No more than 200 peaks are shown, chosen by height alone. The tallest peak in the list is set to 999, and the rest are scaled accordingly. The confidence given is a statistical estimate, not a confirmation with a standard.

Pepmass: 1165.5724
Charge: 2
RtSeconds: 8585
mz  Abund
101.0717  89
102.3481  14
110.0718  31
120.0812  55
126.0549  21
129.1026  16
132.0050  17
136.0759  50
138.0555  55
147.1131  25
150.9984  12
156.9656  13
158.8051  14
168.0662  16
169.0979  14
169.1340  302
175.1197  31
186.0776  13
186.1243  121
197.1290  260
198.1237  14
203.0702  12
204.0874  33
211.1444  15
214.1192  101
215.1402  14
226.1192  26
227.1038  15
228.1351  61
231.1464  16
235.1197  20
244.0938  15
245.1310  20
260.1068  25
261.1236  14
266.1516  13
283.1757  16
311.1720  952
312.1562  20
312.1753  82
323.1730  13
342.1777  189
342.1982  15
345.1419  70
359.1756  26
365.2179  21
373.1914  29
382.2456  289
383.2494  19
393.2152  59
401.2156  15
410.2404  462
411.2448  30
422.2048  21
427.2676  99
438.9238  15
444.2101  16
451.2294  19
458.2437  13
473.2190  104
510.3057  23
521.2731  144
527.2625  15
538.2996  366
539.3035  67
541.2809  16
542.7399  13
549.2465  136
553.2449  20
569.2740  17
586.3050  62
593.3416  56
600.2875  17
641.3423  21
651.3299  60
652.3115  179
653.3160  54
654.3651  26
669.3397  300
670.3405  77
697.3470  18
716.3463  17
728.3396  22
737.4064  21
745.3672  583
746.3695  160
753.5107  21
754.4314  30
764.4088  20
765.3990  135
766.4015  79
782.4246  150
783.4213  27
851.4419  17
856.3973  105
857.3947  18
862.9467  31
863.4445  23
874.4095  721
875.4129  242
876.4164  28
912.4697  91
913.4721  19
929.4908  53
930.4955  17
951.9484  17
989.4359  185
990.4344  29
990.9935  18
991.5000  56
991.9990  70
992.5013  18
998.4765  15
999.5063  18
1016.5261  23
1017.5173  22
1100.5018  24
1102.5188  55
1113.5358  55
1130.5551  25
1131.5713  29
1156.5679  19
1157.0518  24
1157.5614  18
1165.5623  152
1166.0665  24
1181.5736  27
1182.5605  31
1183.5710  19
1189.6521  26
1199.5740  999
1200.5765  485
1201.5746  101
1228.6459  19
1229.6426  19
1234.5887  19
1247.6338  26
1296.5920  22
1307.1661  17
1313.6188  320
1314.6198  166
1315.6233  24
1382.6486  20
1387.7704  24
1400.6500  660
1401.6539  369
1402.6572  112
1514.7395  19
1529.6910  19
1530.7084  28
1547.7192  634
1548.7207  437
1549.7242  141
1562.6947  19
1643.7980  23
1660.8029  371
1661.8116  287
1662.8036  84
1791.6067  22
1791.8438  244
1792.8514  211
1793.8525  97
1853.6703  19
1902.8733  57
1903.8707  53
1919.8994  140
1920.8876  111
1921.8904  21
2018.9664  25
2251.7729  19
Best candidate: PVNVQMLFSNPLDEPVRDC(+57.02)V via the M+1 peak, 90%
Mods: carbamidomethylation on C19; Elemental formula: C101H161N27O32S2; Bond coverage: 14 of 19; From protein: Protein-glutamine gamma-glutamyltransferase E (TGM3, Q08188); Position in protein: 610-629; Organism: Homo sapiens; Measured neutral mass: 2329.130 Da (M+1 peak); Stretches of unproven order: P1-V2, P15-V16, R17-V20
Fragment ions:
101.0717 Imm-Q
120.0812 Imm-F
169.1340 a2+
186.1243 internal-VN-CO
197.1290 b2+
211.1444 internal-PL
214.1192 internal-VN
227.1038 internal-EP
228.1351 internal-VQ
245.1310 internal-ML
260.1068 y2-H2O+
283.1757 a3+
311.1720 b3+
312.1753 b3+ iso1
342.1777 internal-NVQ
359.1756 internal-VQM
373.1914 internal-QML
382.2456 a4+
383.2494 a4+ iso1
393.2152 b4-NH3+
410.2404 b4+
411.2448 b4+ iso1
473.2190 internal-NVQM
510.3057 a5+
521.2731 b5-NH3+
538.2996 b5+
539.3035 b5+ iso1
549.2465 y4+
600.2875 y10++
641.3423 a6+
651.3299 b6-H2O+
652.3115 b6-NH3+
653.3160 b6-NH3+ iso1
669.3397 b6+
670.3405 b6+ iso1
728.3396 y6-NH3+
745.3672 y6+
746.3695 y6+ iso1
754.4314 a7+
764.4088 b7-H2O+
765.3990 b7-NH3+
766.4015 b7-NH3+ iso1
782.4246 b7+
783.4213 b7+ iso1
856.3973 y7-H2O+
857.3947 y7-H2O+ iso1
874.4095 y7+
875.4129 y7+ iso1
876.4164 y7+ iso2
912.4697 b8-NH3+
913.4721 b8-NH3+ iso1
929.4908 b8+
930.4955 b8+ iso1
951.9484 y16-NH3++
989.4359 y8+
990.4344 y8+ iso1
999.5063 b9-NH3+
1016.5261 b9+
1102.5188 y9+
1113.5358 b10-NH3+
1156.5679 precursor-NH3++
1181.5736 y10-H2O+
1199.5740 y10+
1200.5765 y10+ iso1
1201.5746 y10+ iso2
1296.5920 y11-NH3+
1313.6188 y11+
1314.6198 y11+ iso1
1315.6233 y11+ iso2
1382.6486 y12-H2O+
1400.6500 y12+
1401.6539 y12+ iso1
1402.6572 y12+ iso2
1547.7192 y13+
1548.7207 y13+ iso1
1549.7242 y13+ iso2
1660.8029 y14+
1661.8116 y14+ iso1
1662.8036 y14+ iso2
1791.8438 y15+
1792.8514 y15+ iso1
1793.8525 y15+ iso2
1902.8733 y16-NH3+
1903.8707 y16-NH3+ iso1
1919.8994 y16+
1920.8876 y16+ iso1
1921.8904 y16+ iso2
2018.9664 y17+

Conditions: The sample is from Homo sapiens. Sample conditions: material: stimulated saliva; extract: LysC and trypsin digest; method: nano-LC C18 reversed phase, Q Exactive HF, top12 DDA HCD. Note that fragmentation was by HCD.